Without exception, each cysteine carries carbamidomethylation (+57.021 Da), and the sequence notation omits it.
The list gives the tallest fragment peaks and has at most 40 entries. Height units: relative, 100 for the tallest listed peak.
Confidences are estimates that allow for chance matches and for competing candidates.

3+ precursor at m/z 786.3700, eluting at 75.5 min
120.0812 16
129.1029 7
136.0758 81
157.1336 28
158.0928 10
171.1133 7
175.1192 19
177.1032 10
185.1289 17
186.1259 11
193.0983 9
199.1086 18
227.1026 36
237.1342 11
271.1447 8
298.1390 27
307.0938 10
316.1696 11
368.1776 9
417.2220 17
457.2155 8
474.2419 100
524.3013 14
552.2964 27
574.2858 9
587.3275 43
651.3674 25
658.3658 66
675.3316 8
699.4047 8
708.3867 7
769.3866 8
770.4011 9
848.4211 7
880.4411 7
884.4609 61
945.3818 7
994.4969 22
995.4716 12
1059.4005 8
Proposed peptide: ALMVHVGGDNYSDNPEALGGGGAR - 99%
Formula: C98H153N31O35S
Bonds covered: 12 of 23
From protein: Superoxide dismutase [Cu-Zn] (sodC, B4EW24)
Position in protein: 144-167
Precursor neutral mass: 2356.088 Da
Order not shown by the fragments: A1-L2, V4-H5, G8-D9, N10-N14, P15-E16, G20-A23
Annotated peaks:
120.0812 16 ?
129.1029 7 ?
136.0758 81 imm Y
157.1336 28 a2
158.0928 10 y1-NH3
171.1133 7 int. LG
175.1192 19 y1
177.1032 10 ?
185.1289 17 b2
186.1259 11 ?
193.0983 9 ?
199.1086 18 int. PE-CO
227.1026 36 int. PE
237.1342 11 int. VH
271.1447 8 ?
298.1390 27 int. PEA
307.0938 10 ?
316.1696 11 b3
368.1776 9 int. MVH
417.2220 17 y5
457.2155 8 y6-NH3
474.2419 100 y6
524.3013 14 a5
552.2964 27 b5
574.2858 9 ?
587.3275 43 y7
651.3674 25 b6
658.3658 66 y8
675.3316 8 ?
699.4047 8 ?
708.3867 7 b7
769.3866 8 ?
770.4011 9 ?
848.4211 7 ?
880.4411 7 b9
884.4609 61 y10
945.3818 7 ?
994.4969 22 ?
995.4716 12 ?
1059.4005 8 ?

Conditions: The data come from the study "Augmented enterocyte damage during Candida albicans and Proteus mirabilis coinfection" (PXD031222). The study's record names Candida albicans and Proteus mirabilis HI4320. Sample conditions: strain: HI4320; medium: KBM cell culture medium; treatment: none (unconditioned medium); time: 5 h. The digest was prepared with trypsin. Data were collected on Q Exactive HF.